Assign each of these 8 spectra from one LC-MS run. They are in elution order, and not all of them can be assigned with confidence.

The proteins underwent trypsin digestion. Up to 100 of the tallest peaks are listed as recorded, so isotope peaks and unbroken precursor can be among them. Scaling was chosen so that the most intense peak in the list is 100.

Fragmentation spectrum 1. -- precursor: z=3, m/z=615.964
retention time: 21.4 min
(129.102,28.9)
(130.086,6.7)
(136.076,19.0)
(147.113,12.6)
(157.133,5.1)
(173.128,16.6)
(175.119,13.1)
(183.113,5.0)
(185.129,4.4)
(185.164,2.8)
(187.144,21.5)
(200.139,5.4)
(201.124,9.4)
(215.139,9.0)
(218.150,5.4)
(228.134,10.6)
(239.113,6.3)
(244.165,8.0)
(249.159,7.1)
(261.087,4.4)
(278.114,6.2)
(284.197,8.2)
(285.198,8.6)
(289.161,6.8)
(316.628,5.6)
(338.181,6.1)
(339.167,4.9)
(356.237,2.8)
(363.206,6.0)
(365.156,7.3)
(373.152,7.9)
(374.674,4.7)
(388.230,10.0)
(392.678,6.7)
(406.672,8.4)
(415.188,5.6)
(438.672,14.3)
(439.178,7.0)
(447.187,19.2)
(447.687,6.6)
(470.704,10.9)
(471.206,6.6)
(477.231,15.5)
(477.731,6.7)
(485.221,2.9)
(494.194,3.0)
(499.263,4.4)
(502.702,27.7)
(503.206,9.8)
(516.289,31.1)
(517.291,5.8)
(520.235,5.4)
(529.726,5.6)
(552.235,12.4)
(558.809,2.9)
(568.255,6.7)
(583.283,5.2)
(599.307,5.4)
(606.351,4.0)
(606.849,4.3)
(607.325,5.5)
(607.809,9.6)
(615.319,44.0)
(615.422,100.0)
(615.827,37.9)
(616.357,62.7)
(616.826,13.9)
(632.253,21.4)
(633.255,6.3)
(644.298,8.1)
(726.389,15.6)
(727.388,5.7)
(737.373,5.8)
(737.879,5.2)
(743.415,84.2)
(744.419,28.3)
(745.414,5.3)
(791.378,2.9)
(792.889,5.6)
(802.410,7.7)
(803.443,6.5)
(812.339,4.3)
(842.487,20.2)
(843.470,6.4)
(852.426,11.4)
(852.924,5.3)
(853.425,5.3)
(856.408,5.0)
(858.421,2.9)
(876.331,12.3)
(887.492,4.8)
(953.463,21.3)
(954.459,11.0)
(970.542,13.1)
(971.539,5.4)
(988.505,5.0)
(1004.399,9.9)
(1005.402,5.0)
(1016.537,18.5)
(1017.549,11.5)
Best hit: TVHMM(+31.99)PM(+15.99)QVQVQVNR
Confidence: 65%
Also possible: TVHM(+31.99)MPM(+15.99)QVQVQVNR (confidence 25%)
Localization is not certain.
Ion assignments (best match):
173.128: a2
175.119: y1
183.113: b2-H2O
200.139: QV-CO internal
201.124: b2
228.134: QV internal
289.161: y2
316.628: b5 2+
338.181: b3
365.156: b6 2+
373.152: PM(+15.99)Q internal
388.230: y3
438.672: b7 2+
439.178: b7 2+ isotope
494.194: b8-NH3 2+
499.263: y4-NH3
502.702: b8 2+
503.206: b8 2+ isotope
516.289: y4
517.291: y4 isotope
552.235: b9 2+
599.307: y10-NH3 2+
607.809: y10 2+
632.253: b5
633.255: b5 isotope
726.389: y6-NH3
727.388: y6-NH3 isotope
743.415: y6
744.419: y6 isotope
812.339: b7-CH4SO
842.487: y7
876.331: b7
970.542: y8
971.539: y8 isotope
1004.399: b8
1005.402: b8 isotope

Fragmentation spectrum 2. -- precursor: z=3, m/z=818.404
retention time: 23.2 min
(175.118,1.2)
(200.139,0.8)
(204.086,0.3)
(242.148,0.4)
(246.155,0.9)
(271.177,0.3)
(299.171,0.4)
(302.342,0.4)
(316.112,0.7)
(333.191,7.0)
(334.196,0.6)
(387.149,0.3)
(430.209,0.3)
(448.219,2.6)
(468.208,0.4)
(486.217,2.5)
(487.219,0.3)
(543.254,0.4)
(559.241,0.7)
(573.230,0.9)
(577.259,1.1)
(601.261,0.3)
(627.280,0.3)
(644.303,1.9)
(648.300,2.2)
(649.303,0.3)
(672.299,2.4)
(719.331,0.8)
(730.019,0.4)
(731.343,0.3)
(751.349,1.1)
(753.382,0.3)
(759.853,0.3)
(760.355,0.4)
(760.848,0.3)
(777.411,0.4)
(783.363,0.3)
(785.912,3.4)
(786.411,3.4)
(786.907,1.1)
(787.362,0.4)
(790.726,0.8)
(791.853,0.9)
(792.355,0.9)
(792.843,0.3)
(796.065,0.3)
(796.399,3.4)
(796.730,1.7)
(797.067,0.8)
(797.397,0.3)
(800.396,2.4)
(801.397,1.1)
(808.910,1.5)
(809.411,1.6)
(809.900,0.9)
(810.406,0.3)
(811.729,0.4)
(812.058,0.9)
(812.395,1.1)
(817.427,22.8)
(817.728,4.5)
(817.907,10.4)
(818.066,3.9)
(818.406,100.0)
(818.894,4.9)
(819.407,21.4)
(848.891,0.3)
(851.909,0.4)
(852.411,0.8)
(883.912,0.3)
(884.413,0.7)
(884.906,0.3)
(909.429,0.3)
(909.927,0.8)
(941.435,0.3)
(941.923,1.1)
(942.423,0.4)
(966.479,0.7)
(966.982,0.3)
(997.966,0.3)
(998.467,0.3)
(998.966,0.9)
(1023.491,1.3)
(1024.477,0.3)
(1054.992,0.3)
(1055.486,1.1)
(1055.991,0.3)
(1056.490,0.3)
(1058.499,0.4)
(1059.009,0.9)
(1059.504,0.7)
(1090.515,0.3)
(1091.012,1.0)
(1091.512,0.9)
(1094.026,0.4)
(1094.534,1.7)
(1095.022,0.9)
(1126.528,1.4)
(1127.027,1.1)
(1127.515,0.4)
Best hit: AKAANLDAIHDTVHEM(+15.99)ARDEAR via the M+3 peak
Confidence: 80%
Also possible: AKAAN(+0.98)LDAIHDTVHEM(+15.99)ARDEAR via the M+2 peak (confidence 5%)
The 1 Da shift has two readings: isotope or deamidation.
Ion assignments (best match):
175.118: y1
200.139: b2
246.155: y2
271.177: b3
759.853: y13-CH4SO 2+
760.355: y13-CH4SO 2+ isotope
791.853: y13 2+
792.355: y13 2+ isotope
796.065: parent-CH4SO 3+
796.399: parent-CH4SO 3+ isotope
796.730: parent-CH4SO 3+ 2nd isotope
797.067: parent-CH4SO 3+ 3rd isotope
800.396: y7-CH4SO
801.397: y7-CH4SO isotope
811.729: parent-NH3 3+
812.058: parent-NH3 3+ isotope
812.395: parent-NH3 3+ 2nd isotope
883.912: y15 2+
884.413: y15 2+ isotope
909.429: y16-CH4SO 2+
909.927: y16-CH4SO 2+ isotope
941.435: y16 2+
997.966: y17 2+
998.467: y17 2+ isotope
998.966: y17 2+ 2nd isotope
1054.992: y18 2+
1055.486: y18 2+ isotope
1055.991: y18 2+ 2nd isotope
1056.490: y18 2+ 3rd isotope
1090.515: y19 2+
1091.012: y19 2+ isotope
1091.512: y19 2+ 2nd isotope
1094.026: b20-H2O 2+
1094.534: b20-H2O 2+ isotope

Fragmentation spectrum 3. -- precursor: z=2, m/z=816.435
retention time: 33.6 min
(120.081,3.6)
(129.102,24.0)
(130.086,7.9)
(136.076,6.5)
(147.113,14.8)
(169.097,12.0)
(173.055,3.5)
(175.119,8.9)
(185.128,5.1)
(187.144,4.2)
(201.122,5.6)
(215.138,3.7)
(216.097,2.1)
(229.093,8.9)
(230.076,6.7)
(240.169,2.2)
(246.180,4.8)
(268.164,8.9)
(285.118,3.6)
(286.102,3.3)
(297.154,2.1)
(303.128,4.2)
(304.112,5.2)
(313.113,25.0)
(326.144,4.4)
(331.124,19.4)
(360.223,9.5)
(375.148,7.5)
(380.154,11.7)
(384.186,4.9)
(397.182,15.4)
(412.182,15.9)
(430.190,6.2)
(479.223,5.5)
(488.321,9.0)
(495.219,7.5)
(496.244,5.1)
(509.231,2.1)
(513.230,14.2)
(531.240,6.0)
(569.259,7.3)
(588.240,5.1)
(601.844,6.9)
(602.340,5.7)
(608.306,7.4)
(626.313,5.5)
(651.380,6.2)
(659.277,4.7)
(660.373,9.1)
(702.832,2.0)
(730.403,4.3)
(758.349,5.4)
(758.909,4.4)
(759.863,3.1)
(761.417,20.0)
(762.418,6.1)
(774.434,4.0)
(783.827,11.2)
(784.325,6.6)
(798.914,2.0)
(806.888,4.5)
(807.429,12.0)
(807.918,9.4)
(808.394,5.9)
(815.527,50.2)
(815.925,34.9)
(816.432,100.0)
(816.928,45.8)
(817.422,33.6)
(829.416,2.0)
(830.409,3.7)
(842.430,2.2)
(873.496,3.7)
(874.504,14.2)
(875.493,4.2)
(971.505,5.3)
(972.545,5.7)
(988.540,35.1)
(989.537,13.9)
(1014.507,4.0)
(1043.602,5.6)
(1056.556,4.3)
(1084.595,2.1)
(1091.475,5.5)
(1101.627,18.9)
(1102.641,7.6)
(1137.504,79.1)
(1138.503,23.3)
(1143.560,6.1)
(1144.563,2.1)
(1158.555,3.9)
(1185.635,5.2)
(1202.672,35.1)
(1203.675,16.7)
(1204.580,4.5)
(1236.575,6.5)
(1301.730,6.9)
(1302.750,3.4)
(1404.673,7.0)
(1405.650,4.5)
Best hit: ATYDHAVVATEINVK via the M+1 peak
Confidence: 90%
Ion assignments:
129.102: y1-H2O
130.086: y1-NH3
136.076: imm(Y)
147.113: y1
246.180: y2
360.223: y3
588.240: b5
659.277: b6
758.349: b7
774.434: y7
815.925: parent 2+
816.432: parent 2+ isotope
816.928: parent 2+ 2nd isotope
873.496: y8
874.504: y8 isotope
1043.602: y10
1158.555: b11

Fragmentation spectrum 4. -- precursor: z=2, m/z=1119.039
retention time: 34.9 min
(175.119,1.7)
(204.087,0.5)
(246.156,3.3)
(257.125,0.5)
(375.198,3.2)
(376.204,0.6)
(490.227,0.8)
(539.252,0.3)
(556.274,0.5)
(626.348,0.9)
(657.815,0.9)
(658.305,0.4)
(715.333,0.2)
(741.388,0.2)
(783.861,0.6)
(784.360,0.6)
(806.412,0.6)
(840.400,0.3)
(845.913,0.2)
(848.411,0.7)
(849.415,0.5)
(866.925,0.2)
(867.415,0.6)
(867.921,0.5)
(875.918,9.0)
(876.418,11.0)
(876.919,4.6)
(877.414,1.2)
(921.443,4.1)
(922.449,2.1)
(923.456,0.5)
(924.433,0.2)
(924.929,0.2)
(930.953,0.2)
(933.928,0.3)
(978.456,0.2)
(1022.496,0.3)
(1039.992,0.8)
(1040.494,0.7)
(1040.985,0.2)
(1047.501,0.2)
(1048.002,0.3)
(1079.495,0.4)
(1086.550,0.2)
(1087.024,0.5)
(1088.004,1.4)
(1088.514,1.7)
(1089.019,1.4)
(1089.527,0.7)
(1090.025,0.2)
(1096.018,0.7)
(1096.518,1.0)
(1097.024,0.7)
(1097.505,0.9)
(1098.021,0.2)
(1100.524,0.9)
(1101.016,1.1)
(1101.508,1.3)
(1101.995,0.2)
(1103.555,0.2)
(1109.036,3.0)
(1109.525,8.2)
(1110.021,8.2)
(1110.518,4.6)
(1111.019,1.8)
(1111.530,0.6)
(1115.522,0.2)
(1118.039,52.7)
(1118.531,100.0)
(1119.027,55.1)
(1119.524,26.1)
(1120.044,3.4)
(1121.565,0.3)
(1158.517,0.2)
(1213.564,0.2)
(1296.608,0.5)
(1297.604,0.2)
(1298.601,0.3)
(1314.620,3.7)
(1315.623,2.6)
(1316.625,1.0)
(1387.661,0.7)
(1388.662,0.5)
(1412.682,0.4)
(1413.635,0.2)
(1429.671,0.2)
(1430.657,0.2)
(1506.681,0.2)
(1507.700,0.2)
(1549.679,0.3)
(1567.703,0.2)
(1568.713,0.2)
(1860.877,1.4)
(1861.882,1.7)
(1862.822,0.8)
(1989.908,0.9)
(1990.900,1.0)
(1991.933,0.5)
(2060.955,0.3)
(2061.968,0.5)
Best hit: AANLDAIHDTVHEMARDEAR via the M+2 peak
Confidence: 99%
Ion assignments:
175.119: y1
246.156: y2
257.125: b3
375.198: y3
376.204: y3 isotope
490.227: y4
539.252: b6-NH3
556.274: b6
657.815: y11 2+
715.333: y12 2+
783.861: y13 2+
784.360: y13 2+ isotope
806.412: b8
840.400: y14 2+
848.411: y7
849.415: y7 isotope
866.925: y15-H2O 2+
867.415: y15-NH3 2+
867.921: y15-NH3 2+ isotope
875.918: y15 2+
876.418: y15 2+ isotope
876.919: y15 2+ 2nd isotope
877.414: y15 2+ 3rd isotope
921.443: b9
922.449: b9 isotope
923.456: b9 2nd isotope
924.433: y16-H2O 2+
924.929: y16-H2O 2+ isotope
930.953: b17 2+
1022.496: b10
1103.555: b11-H2O
1109.036: parent-H2O 2+
1109.525: parent-NH3 2+
1110.021: parent-NH3 2+ isotope
1110.518: parent-NH3 2+ 2nd isotope
1111.019: parent-NH3 2+ 3rd isotope
1118.039: parent 2+
1118.531: parent 2+ isotope
1119.027: parent 2+ 2nd isotope
1119.524: parent 2+ 3rd isotope
1121.565: b11
1213.564: y10
1296.608: y11-H2O
1297.604: y11-H2O isotope
1298.601: y11-H2O 2nd isotope
1314.620: y11
1315.623: y11 isotope
1316.625: y11 2nd isotope
1387.661: b13
1388.662: b13 isotope
1429.671: y12
1549.679: y13-NH3
1860.877: b17
1861.882: b17 isotope
1989.908: b18
1990.900: b18 isotope
2060.955: b19
2061.968: b19 isotope

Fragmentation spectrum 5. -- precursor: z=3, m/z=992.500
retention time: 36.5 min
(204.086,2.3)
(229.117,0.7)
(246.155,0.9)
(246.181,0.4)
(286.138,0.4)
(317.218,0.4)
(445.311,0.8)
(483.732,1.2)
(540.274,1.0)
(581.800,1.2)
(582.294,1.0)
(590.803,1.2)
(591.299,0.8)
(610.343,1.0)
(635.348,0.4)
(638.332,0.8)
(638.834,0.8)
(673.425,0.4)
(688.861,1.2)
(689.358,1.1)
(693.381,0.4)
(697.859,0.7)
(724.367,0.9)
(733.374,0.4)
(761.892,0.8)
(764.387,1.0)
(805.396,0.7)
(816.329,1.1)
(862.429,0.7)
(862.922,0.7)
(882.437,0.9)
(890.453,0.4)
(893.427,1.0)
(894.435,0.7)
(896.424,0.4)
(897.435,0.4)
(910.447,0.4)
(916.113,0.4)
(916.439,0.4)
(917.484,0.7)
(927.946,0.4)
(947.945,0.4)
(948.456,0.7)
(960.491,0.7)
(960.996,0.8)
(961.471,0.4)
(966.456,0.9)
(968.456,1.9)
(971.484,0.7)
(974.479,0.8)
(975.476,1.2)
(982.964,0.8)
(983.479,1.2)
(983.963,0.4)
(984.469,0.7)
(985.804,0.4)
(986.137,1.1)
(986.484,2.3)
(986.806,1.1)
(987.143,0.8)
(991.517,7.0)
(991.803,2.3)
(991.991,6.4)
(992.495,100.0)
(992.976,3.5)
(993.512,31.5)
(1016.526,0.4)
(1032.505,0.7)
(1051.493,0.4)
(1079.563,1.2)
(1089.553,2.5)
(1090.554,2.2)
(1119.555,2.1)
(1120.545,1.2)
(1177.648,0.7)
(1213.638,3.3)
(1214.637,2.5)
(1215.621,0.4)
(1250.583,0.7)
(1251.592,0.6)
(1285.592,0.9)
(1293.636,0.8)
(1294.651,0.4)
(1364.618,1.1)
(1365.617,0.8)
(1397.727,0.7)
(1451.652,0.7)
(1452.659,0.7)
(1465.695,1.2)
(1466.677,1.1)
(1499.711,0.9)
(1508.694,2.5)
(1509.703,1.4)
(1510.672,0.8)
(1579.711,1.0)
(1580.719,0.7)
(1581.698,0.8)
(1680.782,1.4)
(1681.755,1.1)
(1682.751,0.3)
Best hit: DLGTGKEQHITITAGSNMSDDEIDKAVK via the M+2 peak
Confidence: 90%
Ion assignments:
229.117: b2
246.181: y2
286.138: b3
317.218: y3
445.311: y4
483.732: b9 2+
540.274: b10 2+
581.800: b11-H2O 2+
582.294: b11-NH3 2+
590.803: b11 2+
591.299: b11 2+ isotope
638.332: b12-H2O 2+
638.834: b12-H2O 2+ isotope
673.425: y6
688.861: b13-H2O 2+
689.358: b13-H2O 2+ isotope
697.859: b13 2+
724.367: b14-H2O 2+
733.374: b14 2+
761.892: b15 2+
805.396: b16 2+
862.429: b17 2+
897.435: y17 2+
917.484: y8
927.946: b18 2+
947.945: y18 2+
948.456: b9-H2O
966.456: b9
971.484: b19 2+
985.804: parent-H2O 3+
986.137: parent-NH3 3+
1032.505: y9
1079.563: b10
1119.555: y10
1250.583: y11
1251.592: y11 isotope
1285.592: y24-NH3 2+
1364.618: y12
1365.617: y12 isotope
1451.652: y13
1452.659: y13 isotope
1508.694: y14
1509.703: y14 isotope
1579.711: y15
1580.719: y15 isotope
1680.782: y16

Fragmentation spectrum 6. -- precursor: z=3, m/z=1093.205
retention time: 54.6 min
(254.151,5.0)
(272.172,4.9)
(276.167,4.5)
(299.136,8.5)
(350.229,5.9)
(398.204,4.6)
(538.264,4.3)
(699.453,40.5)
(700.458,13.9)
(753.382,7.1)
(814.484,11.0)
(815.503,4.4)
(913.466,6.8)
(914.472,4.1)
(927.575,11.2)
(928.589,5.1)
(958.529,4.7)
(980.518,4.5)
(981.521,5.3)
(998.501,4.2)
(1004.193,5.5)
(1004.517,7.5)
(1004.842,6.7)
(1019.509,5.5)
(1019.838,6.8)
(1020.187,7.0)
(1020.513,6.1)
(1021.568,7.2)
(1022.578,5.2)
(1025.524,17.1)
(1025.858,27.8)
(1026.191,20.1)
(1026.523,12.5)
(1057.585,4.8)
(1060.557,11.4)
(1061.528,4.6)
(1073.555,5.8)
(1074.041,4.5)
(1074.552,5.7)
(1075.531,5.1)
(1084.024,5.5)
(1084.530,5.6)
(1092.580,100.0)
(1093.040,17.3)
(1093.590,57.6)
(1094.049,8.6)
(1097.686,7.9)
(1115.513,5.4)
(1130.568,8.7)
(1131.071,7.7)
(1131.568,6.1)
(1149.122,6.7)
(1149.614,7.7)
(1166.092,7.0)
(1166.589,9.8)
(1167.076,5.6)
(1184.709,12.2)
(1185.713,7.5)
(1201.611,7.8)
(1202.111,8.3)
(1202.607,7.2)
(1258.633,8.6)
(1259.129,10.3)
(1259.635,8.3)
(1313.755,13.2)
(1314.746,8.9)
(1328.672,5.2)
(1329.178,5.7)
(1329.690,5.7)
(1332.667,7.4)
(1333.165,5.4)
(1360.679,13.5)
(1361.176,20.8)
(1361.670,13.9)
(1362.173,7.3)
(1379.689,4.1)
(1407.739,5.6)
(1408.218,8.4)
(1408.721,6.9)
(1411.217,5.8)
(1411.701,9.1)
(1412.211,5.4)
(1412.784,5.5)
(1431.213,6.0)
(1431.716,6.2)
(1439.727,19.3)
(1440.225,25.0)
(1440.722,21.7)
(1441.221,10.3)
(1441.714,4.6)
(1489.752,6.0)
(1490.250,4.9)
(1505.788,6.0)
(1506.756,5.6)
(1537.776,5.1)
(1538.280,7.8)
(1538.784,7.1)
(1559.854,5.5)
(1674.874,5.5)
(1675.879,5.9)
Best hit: NSPVGTGFNAANGEWVDM(+15.99)VESGIIDPVKVTR via the M+2 peak
Confidence: 99%
Ion assignments:
254.151: PVG internal
276.167: y2
299.136: b3
350.229: y6 2+
398.204: b4
538.264: b6-H2O
699.453: y6
700.458: y6 isotope
814.484: y7
927.575: y8
980.518: y17 2+
1025.524: y29 3+
1025.858: y29 3+ isotope
1026.191: y29 3+ 2nd isotope
1026.523: y29 3+ 3rd isotope
1073.555: y19 2+
1097.686: y10
1130.568: y20 2+
1131.071: y20 2+ isotope
1131.568: y20 2+ 2nd isotope
1166.092: y21 2+
1166.589: y21 2+ isotope
1184.709: y11
1185.713: y11 isotope
1201.611: y22 2+
1202.111: y22 2+ isotope
1202.607: y22 2+ 2nd isotope
1258.633: y23 2+
1259.129: y23 2+ isotope
1259.635: y23 2+ 2nd isotope
1313.755: y12
1328.672: y25-CH4SO 2+
1329.178: y25-CH4SO 2+ isotope
1329.690: y25-CH4SO 2+ 2nd isotope
1360.679: y25 2+
1361.176: y25 2+ isotope
1361.670: y25 2+ 2nd isotope
1362.173: y25 2+ 3rd isotope
1411.217: y26 2+
1439.727: y27 2+
1440.225: y27 2+ isotope
1440.722: y27 2+ 2nd isotope
1441.221: y27 2+ 3rd isotope
1537.776: y29 2+
1538.280: y29 2+ isotope
1538.784: y29 2+ 2nd isotope
1559.854: y14
1674.874: y15
1675.879: y15 isotope

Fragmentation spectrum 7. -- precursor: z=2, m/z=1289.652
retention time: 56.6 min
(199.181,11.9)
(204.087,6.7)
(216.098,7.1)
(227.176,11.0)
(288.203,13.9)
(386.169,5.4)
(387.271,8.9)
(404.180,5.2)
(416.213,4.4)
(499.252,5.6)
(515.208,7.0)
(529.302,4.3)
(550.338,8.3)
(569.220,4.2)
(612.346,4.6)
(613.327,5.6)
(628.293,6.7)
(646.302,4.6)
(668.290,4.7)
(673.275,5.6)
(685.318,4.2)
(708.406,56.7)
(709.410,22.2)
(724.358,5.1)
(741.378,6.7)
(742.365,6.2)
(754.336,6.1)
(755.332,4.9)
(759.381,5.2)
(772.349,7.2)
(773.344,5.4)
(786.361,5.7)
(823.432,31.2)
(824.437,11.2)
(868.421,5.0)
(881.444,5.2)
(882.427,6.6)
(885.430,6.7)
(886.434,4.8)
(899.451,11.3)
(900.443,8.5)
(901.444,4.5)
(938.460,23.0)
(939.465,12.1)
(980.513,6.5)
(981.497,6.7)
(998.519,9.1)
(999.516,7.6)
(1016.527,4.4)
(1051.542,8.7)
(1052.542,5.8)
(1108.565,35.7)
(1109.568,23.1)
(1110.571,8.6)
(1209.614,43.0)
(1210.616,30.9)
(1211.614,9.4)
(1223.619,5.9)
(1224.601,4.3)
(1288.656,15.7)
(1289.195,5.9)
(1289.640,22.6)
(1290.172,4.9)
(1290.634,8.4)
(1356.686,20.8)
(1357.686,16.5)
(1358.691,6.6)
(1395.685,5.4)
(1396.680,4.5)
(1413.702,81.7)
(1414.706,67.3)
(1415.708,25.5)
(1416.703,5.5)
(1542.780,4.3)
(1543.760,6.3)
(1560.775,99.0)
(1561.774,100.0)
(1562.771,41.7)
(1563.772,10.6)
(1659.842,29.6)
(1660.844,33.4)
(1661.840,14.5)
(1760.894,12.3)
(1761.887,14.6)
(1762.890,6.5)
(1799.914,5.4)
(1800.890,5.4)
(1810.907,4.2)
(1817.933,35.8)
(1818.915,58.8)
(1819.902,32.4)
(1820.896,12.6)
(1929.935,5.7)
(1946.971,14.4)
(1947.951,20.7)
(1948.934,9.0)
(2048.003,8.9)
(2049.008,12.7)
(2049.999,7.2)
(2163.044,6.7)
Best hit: ILSTNTEGTVFGFTGLDDGTYVLR via the M+2 peak
Confidence: 99%
Ion assignments:
199.181: a2
216.098: TN internal
227.176: b2
288.203: y2
387.271: y3
404.180: STNT internal
416.213: LSTN internal
529.302: b5
550.338: y4
612.346: b6-H2O
613.327: b6-NH3
708.406: y6
709.410: y6 isotope
741.378: b7-H2O
742.365: b7-NH3
759.381: b7
823.432: y7
824.437: y7 isotope
899.451: b9-H2O
900.443: b9-NH3
901.444: b9-NH3 isotope
938.460: y8
939.465: y8 isotope
998.519: b10-H2O
999.516: b10-H2O isotope
1016.527: b10
1051.542: y9
1052.542: y9 isotope
1108.565: y10
1109.568: y10 isotope
1110.571: y10 2nd isotope
1209.614: y11
1210.616: y11 isotope
1211.614: y11 2nd isotope
1288.656: parent 2+
1356.686: y12
1357.686: y12 isotope
1358.691: y12 2nd isotope
1395.685: y13-H2O
1396.680: y13-H2O isotope
1413.702: y13
1414.706: y13 isotope
1415.708: y13 2nd isotope
1416.703: y13 3rd isotope
1542.780: y14-H2O
1543.760: y14-NH3
1560.775: y14
1561.774: y14 isotope
1562.771: y14 2nd isotope
1563.772: y14 3rd isotope
1659.842: y15
1660.844: y15 isotope
1661.840: y15 2nd isotope
1760.894: y16
1761.887: y16 isotope
1762.890: y16 2nd isotope
1799.914: y17-H2O
1800.890: y17-NH3
1817.933: y17
1929.935: y18-NH3
1946.971: y18
2048.003: y19
2049.008: y19 isotope
2049.999: y19 2nd isotope

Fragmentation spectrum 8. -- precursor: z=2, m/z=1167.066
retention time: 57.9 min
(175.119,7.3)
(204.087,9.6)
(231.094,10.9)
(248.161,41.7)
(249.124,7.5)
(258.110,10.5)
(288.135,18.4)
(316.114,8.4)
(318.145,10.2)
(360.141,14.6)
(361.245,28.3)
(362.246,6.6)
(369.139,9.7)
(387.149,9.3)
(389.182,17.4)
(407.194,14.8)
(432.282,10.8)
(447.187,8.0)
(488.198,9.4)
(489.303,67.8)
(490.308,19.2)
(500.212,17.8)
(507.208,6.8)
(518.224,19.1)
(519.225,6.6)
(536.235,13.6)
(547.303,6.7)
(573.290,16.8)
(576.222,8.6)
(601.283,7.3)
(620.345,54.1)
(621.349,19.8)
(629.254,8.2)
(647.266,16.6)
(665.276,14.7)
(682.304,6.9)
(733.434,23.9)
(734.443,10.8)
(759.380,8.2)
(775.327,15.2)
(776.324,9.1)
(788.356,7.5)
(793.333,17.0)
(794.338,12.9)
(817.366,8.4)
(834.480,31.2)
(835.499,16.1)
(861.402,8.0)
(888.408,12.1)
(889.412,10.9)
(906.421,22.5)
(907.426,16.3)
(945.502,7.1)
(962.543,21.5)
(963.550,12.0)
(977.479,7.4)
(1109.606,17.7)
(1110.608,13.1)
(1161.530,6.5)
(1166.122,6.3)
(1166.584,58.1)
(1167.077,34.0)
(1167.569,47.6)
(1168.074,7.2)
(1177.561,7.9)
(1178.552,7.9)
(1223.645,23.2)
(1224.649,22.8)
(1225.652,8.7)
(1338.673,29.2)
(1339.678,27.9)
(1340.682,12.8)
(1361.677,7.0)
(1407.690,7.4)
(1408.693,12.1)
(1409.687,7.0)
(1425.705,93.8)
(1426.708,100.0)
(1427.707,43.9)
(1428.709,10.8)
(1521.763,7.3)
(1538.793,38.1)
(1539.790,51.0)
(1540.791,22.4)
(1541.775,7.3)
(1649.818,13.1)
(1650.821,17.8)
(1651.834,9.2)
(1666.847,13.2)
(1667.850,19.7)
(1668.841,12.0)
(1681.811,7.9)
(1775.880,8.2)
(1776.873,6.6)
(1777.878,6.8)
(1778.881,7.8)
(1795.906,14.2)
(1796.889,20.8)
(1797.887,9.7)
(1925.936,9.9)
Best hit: ASFTEEQLSDNFQTLMGAITK via the M+2 peak
Confidence: 99%
Ion assignments:
248.161: y2
249.124: FT internal
258.110: EQ internal
288.135: b3-H2O
360.141: TEE internal
361.245: y3
362.246: y3 isotope
369.139: EEQ-H2O internal
387.149: EEQ internal
389.182: b4-H2O
407.194: b4
432.282: y4
488.198: TEEQ internal
489.303: y5
490.308: y5 isotope
507.208: FTEE internal
518.224: b5-H2O
519.225: b5-H2O isotope
536.235: b5
620.345: y6
621.349: y6 isotope
647.266: b6-H2O
665.276: b6
733.434: y7
734.443: y7 isotope
775.327: b7-H2O
776.324: b7-H2O isotope
793.333: b7
794.338: b7 isotope
834.480: y8
888.408: b8-H2O
889.412: b8-H2O isotope
906.421: b8
907.426: b8 isotope
945.502: y9-NH3
962.543: y9
963.550: y9 isotope
1109.606: y10
1110.608: y10 isotope
1223.645: y11
1224.649: y11 isotope
1225.652: y11 2nd isotope
1338.673: y12
1339.678: y12 isotope
1340.682: y12 2nd isotope
1407.690: y13-H2O
1408.693: y13-NH3
1409.687: y13-NH3 isotope
1425.705: y13
1426.708: y13 isotope
1427.707: y13 2nd isotope
1428.709: y13 3rd isotope
1521.763: y14-NH3
1538.793: y14
1539.790: y14 isotope
1540.791: y14 2nd isotope
1649.818: y15-NH3
1650.821: y15-NH3 isotope
1651.834: y15-NH3 2nd isotope
1666.847: y15
1667.850: y15 isotope
1668.841: y15 2nd isotope
1795.906: y16